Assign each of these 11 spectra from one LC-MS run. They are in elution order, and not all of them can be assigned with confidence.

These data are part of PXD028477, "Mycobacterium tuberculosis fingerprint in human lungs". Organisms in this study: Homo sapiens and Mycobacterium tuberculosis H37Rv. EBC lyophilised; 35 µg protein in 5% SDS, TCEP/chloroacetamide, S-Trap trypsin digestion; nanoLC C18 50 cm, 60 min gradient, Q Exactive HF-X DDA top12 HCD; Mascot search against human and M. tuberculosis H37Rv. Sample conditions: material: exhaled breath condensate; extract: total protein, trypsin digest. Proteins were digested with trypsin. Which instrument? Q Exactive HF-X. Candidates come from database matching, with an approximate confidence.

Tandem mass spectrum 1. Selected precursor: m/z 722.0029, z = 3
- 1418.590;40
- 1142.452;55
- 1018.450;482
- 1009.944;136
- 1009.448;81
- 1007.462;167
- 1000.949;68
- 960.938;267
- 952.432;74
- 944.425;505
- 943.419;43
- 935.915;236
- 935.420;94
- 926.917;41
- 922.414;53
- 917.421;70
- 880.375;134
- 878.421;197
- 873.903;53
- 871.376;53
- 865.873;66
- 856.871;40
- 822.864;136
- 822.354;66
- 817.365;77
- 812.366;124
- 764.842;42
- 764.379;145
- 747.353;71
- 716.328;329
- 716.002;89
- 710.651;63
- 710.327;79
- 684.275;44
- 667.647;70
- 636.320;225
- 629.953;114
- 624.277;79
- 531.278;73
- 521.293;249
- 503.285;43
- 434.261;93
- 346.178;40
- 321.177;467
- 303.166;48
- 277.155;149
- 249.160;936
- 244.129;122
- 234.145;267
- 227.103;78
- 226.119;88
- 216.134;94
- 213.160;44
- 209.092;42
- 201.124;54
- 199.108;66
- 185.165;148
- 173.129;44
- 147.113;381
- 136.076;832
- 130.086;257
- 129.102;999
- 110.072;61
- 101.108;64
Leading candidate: DTSKVM[Oxidation]N[Ammonia-loss]HIC[Carbamidomethyl]SKQDSISSK (prob. 35%)
Ions assigned:
129.102,y1-H2O
321.177,y3
147.113,y1
716.328,parent-NH3^3+
234.145,y2
130.086,y1-NH3
521.293,y5
636.320,y6
1007.462,b9-H2O
764.379,y7
1009.944,b18^2+ iso1
216.134,y2-H2O
434.261,y4
716.002,parent-H2O^3+
1009.448,b18^2+
817.365,y14^2+
531.278,b5
747.353,y7-NH3
865.873,b15^2+
822.354,b14^2+
101.108,immonium K
110.072,immonium H
922.414,b16^2+
303.166,y3-H2O
503.285,y5-H2O
764.842,b13^2+
856.871,b15-H2O^2+

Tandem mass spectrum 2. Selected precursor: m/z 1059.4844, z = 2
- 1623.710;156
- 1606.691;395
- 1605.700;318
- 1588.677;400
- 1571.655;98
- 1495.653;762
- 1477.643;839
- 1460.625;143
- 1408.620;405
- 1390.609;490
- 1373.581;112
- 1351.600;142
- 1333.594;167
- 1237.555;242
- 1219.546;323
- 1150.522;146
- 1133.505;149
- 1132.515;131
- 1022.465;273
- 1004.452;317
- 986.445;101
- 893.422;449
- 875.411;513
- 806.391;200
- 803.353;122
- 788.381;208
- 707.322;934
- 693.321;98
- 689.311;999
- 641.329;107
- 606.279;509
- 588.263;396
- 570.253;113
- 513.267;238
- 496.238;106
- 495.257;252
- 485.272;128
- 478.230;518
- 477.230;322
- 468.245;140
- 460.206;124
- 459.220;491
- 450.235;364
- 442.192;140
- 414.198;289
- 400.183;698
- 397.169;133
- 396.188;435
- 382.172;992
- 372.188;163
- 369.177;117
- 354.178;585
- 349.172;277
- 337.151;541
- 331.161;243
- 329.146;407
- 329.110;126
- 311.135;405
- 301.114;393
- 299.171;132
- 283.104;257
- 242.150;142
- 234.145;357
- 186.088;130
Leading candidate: VDNALQS[Dehydrated]GNSQESVTEQDSK (prob. 70%); alternatively VDNALQSGNS[Dehydrated]QESVTEQDSK (prob. 15%)
Ions assigned under the best match:
689.311,y6-H2O
382.172,b4-H2O
707.322,y6
1477.643,y14
400.183,b4
875.411,y8-H2O
606.279,y5
459.220,y4-H2O
1390.609,y13-H2O
893.422,y8
329.146,b3
311.135,b3-H2O
1408.620,y13
1588.677,y15-NH3
588.263,y5-H2O
1606.691,y15 iso1
301.114,DNA internal
234.145,y2
1219.546,y11-H2O
477.230,y4
1605.700,y15
1004.452,y9-H2O
414.198,DNAL internal
349.172,y3
1022.465,y9
495.257,b5-H2O
331.161,y3-H2O
1237.555,y11
513.267,b5
788.381,y7-H2O
806.391,y7
1333.594,y12-H2O
372.188,a4
1133.505,y10-NH3
1150.522,y10
1460.625,y14-NH3
1351.600,y12
242.150,LQ internal
299.171,NAL internal
1132.515,y10-H2O
186.088,NA internal
485.272,a5
460.206,y4-NH3
803.353,y15^2+
641.329,b6
496.238,b5-NH3
693.321,b7-NH3

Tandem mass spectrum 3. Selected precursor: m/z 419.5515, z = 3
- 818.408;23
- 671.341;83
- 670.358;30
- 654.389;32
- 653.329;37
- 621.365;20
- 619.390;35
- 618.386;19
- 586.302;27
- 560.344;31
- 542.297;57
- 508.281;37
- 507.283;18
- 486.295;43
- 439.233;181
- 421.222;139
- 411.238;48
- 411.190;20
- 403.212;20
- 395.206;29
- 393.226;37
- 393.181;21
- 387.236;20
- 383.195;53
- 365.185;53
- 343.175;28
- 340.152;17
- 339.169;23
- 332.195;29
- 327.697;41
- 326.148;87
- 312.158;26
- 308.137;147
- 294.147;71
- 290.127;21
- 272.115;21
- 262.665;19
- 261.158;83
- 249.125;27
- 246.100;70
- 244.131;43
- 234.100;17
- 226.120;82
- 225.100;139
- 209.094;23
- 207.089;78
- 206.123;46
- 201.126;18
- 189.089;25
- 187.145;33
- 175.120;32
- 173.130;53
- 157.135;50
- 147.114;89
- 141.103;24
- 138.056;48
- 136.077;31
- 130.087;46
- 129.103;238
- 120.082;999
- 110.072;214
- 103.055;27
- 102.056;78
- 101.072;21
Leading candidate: HSTIFEN[Ammonia-loss]LANK (prob. 70%)
Ions assigned:
120.082,immonium F
129.103,y1-H2O
110.072,immonium H
439.233,b4
308.137,b3-H2O
225.100,b2
421.222,b4-H2O
147.114,y1
326.148,b3
261.158,y2
671.341,y6
102.056,immonium E
207.089,b2-H2O
542.297,y5
411.238,a4
130.087,y1-NH3
244.131,y2-NH3
653.329,y6-H2O
332.195,y3
586.302,b5
189.089,ST internal
818.408,y7
411.190,EN[Ammonia-loss]LA internal
340.152,EN[Ammonia-loss]L internal

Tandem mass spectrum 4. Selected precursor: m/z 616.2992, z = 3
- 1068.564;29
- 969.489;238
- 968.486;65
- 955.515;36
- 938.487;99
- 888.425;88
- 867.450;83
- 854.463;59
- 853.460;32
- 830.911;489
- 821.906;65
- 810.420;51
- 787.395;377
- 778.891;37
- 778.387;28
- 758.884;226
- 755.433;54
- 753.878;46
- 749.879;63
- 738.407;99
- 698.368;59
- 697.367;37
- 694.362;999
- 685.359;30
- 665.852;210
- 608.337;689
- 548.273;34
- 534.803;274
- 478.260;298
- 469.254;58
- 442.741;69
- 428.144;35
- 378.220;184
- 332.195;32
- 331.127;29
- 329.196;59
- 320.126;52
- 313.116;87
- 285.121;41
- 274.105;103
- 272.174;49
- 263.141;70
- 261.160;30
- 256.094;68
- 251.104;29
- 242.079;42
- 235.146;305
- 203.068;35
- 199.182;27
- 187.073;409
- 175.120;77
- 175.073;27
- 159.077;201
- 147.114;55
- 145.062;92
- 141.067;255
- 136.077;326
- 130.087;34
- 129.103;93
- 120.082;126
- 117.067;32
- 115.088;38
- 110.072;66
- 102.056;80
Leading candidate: ADSGEGDFLAEGGGVRGPR (prob. 99%)
Precursor error: +8.2 ppm
Share of listed intensity explained: 74%
From protein: Fibrinogen alpha chain (FGA, P02671)
Protein's organism: Homo sapiens
Ions assigned:
694.362,y14^2+
608.337,y12^2+
830.911,y17^2+
187.073,b2
787.395,y16^2+
478.260,y10^2+
534.803,y11^2+
758.884,y15^2+
665.852,y13^2+
159.077,a2
378.220,y8^2+
120.082,immonium F
274.105,b3
938.487,y10-NH3
738.407,y8-NH3
145.062,SG internal
888.425,y18^2+
313.116,b4-H2O
867.450,y9-NH3
102.056,immonium E
175.120,y1
442.741,y9^2+
256.094,b3-H2O
821.906,y17-H2O^2+
749.879,y15-H2O^2+
329.196,y3
469.254,y10-H2O^2+
755.433,y8
320.126,GDF internal
272.174,y2
778.891,y16-H2O^2+ iso1
955.515,y10
203.068,DS internal
117.067,SG-CO internal
261.160,FL internal
685.359,y14-H2O^2+
331.127,b4
778.387,y16-H2O^2+
175.073,DS-CO internal

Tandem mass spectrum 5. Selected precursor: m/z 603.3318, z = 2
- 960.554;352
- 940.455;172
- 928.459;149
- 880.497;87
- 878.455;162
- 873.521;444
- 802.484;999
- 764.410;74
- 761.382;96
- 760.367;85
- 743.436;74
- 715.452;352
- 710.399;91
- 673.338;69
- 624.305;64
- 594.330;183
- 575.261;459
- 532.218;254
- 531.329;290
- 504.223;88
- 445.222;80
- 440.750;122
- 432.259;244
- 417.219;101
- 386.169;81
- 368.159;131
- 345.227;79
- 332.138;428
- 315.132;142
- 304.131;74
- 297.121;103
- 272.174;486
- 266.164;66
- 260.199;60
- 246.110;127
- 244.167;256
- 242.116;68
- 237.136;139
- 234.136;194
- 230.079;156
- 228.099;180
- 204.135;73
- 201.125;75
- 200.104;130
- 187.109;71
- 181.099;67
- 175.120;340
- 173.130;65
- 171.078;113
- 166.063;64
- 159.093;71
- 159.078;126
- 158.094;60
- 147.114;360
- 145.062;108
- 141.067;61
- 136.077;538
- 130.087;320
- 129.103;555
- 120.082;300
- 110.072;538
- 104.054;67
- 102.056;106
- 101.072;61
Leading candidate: EPVHLDSPAIK (prob. 80%)
Ions assigned:
129.103,y1-H2O
110.072,immonium H
147.114,y1
130.087,y1-NH3
594.330,parent-H2O^2+
928.459,b9-H2O
440.750,y8^2+
102.056,a1
880.497,y8
760.367,b7-H2O
445.222,b4-H2O
743.436,y7
673.338,b6-H2O
260.199,y2

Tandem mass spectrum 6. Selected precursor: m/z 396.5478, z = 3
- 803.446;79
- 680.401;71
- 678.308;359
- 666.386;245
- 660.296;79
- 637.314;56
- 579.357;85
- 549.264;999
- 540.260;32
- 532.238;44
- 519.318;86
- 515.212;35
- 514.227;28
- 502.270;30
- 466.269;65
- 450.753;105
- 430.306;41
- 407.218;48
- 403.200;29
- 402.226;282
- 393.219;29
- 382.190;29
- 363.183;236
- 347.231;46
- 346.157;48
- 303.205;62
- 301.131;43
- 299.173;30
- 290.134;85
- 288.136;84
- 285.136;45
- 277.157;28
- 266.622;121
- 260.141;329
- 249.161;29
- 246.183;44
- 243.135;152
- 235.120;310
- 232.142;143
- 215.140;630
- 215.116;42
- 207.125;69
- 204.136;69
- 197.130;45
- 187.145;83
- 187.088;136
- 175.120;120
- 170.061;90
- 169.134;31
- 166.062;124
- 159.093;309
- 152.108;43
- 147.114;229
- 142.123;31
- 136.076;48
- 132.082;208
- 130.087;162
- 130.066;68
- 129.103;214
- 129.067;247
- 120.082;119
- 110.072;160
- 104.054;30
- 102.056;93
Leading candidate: TWPHFTATVK (prob. 99%)
Precursor error: +6.8 ppm
Share of listed intensity explained: 31%
From protein: N-acetylmuramoyl-L-alanine amidase (PGLYRP2, Q96PD5)
Protein's organism: Homo sapiens
Ions assigned:
260.141,a2
159.093,immonium W
402.226,y7^2+
666.386,y6
147.114,y1
129.103,y1-H2O
130.087,y1-NH3
110.072,immonium H
120.082,immonium F
450.753,y8^2+
519.318,y5
288.136,b2
803.446,y7
347.231,y3
246.183,y2
393.219,y7-H2O^2+
382.190,PHF internal

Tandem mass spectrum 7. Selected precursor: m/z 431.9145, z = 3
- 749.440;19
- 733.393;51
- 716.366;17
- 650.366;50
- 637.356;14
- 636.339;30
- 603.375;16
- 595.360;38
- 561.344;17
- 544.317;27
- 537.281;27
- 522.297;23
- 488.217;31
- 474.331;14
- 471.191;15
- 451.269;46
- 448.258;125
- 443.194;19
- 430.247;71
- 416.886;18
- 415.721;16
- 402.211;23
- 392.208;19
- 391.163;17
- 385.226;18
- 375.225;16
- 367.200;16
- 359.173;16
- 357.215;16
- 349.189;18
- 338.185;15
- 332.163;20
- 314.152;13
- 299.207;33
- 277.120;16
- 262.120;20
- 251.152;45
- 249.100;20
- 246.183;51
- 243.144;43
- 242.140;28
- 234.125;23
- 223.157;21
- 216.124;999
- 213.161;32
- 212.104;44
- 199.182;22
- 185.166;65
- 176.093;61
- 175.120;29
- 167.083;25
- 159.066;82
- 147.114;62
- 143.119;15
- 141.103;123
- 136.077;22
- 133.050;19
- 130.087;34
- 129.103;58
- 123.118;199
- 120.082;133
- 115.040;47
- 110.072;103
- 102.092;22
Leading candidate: K[Carbamidomethyl]YVLPNFEVK (prob. 55%); alternatively [Carbamidomethyl]-KYVLPNFEVK (prob. 20%)
Ions assigned under the best match:
120.082,immonium F
448.258,b3
430.247,b3-H2O
147.114,y1
129.103,y1-H2O
733.393,y6
246.183,y2
130.087,y1-NH3
488.217,PNFE internal
636.339,y5
544.317,b4-NH3
522.297,y4
136.077,immonium Y
332.163,b2-NH3
349.189,b2
716.366,y6-NH3
391.163,NFE internal
561.344,b4
367.200,y6^2+
359.173,PNF internal
357.215,y3-H2O
375.225,y3

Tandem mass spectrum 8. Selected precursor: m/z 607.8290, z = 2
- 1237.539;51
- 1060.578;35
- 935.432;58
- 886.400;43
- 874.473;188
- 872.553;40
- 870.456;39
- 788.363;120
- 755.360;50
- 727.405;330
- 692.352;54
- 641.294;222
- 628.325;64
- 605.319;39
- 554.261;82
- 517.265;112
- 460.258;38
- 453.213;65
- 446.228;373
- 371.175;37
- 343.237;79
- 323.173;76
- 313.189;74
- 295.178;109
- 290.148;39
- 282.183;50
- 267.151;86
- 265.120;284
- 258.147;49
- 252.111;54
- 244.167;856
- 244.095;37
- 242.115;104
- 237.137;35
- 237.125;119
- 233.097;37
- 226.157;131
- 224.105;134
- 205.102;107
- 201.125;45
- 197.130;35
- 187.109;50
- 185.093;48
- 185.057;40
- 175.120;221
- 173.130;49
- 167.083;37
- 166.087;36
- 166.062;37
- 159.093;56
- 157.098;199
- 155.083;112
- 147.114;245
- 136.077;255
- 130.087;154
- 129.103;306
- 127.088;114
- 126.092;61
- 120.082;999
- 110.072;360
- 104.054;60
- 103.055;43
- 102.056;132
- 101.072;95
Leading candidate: GPSVFPLAPSS[Formyl]K (prob. 45%); alternatively GPSVFPLAPS[Formyl]SK (prob. 45%)
Ions assigned under the best match:
120.082,immonium F
446.228,y4
727.405,y7
129.103,y1-H2O
147.114,y1
874.473,y8
130.087,y1-NH3
224.105,b3-H2O
127.088,a2
517.265,y5
155.083,b2
242.115,b3
323.173,b4-H2O
282.183,PLA internal
1060.578,y10

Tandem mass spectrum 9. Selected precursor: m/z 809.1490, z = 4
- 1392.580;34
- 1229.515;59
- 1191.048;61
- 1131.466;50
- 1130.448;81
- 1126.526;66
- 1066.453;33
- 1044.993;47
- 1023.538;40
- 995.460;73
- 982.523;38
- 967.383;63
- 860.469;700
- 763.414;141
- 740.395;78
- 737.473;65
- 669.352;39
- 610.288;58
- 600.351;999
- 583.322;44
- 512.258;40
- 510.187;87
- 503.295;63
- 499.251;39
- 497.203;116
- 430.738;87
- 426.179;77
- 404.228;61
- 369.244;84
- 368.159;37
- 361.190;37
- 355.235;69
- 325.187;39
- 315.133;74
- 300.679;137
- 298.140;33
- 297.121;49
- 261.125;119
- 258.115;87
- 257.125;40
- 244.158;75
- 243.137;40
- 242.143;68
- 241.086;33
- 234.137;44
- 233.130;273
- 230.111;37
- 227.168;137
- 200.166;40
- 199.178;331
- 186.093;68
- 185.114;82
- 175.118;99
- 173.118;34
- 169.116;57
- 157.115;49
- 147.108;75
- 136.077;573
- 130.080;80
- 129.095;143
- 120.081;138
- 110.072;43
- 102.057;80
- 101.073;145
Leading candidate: LLQEGQALEYVC[Carbamidomethyl]PSGFYPYPVQ[Deamidated]TRTC[Carbamidomethyl]R (prob. 75%)
Ions assigned:
136.077,immonium Y
199.178,a2
120.081,immonium F
175.118,y1
740.395,b7
315.133,QEG internal
995.460,y16^2+
355.235,b3
1126.526,y18^2+
1191.048,y19^2+
297.121,QEG-H2O internal
1044.993,y17^2+
583.322,PVQ[Deamidated]TR internal
257.125,GQA internal
669.352,b6
982.523,b9
368.159,GFY internal

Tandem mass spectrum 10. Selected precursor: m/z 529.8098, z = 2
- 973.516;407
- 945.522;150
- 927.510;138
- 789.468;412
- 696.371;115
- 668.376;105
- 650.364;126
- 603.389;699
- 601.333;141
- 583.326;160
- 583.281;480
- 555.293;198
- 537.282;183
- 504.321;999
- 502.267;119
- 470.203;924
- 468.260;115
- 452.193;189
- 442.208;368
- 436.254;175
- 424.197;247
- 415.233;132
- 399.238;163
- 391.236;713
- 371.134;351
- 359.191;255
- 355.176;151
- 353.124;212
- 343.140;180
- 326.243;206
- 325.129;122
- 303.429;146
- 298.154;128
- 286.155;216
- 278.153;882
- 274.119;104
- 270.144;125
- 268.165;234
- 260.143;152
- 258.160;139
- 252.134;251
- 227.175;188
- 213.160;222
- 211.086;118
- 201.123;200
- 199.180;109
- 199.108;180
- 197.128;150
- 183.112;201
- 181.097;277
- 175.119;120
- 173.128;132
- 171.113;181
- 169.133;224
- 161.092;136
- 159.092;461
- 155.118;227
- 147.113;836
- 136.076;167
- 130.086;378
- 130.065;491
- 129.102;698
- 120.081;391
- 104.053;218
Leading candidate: LSS[Dehydrated]WVLLMK (prob. 80%); alternatively LS[Dehydrated]SWVLLMK (prob. 10%)
From protein: Alpha-1-antitrypsin (SERPINA1, P01009)
Protein's organism: Homo sapiens
Ions assigned under the best match:
504.321,y4
278.153,y2
147.113,y1
391.236,y3
603.389,y5
129.102,y1-H2O
159.092,immonium W
789.468,y6
130.086,y1-NH3
442.208,SS[Dehydrated]WV internal
252.134,b3-H2O
213.160,VL internal
104.053,immonium M
286.155,WV internal
326.243,VLL internal
183.112,b2-H2O
201.123,b2
555.293,b5
227.175,LL internal
537.282,b5-H2O
343.140,SS[Dehydrated]W internal
399.238,WVL internal
260.143,y2-H2O
355.176,S[Dehydrated]WV internal
945.522,y8
258.160,WV-CO internal
927.510,y8-H2O
173.128,a2
650.364,b6-H2O
270.144,b3
325.129,SS[Dehydrated]W-H2O internal
468.260,S[Dehydrated]WVL internal
199.180,LL-CO internal
668.376,b6

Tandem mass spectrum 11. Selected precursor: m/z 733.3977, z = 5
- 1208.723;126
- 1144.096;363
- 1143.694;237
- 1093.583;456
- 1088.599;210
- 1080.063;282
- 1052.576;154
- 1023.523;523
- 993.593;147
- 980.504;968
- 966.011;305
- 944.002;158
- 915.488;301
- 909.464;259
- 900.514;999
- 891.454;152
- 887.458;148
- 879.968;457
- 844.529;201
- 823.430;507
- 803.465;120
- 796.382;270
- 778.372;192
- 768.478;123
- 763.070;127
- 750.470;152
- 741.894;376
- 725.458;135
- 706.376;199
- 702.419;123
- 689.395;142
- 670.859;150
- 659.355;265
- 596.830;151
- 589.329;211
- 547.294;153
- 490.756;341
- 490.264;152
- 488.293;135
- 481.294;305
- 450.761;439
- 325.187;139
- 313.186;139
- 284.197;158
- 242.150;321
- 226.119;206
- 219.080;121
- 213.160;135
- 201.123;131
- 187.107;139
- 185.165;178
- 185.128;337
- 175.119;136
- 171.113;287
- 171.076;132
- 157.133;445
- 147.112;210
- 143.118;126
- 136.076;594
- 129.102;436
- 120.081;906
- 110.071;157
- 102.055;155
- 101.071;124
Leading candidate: LHLETDSLALVALGALDTALYAAGSK[Carbamidomethyl]SHKPLNMGK (prob. 25%); alternatively LHLETDSLALVALGALDTALYAAGSKSHK[Carbamidomethyl]PLNMGK (prob. 25%); alternatively LHLETDSLALVALGALDTALYAAGSKSH[Carbamidomethyl]KPLNMGK (prob. 15%)
Ions assigned under the best match:
980.504,b9
136.076,immonium Y
1023.523,y19^2+
823.430,y15^2+
879.968,y16^2+
1093.583,b10
157.133,LA-CO internal
129.102,y1-H2O
741.894,y14^2+
1144.096,y22^2+
490.756,b9^2+
185.128,LA internal
242.150,ALG internal
966.011,y18^2+
915.488,y17^2+
171.113,VA internal
1080.063,y20^2+
796.382,b7
659.355,y6
909.464,b8
147.112,y1
706.376,y13^2+
778.372,b7-H2O
185.165,LV-CO internal
284.197,ALV internal
944.002,b19-H2O^2+
110.071,immonium H
102.055,immonium E
547.294,b10^2+
891.454,b8-H2O
596.830,b11^2+
670.859,y12^2+
325.187,PLN internal
187.107,y2-NH3
313.186,ALGA internal
213.160,LV internal
201.123,SL internal
763.070,y22^3+
143.118,VA-CO internal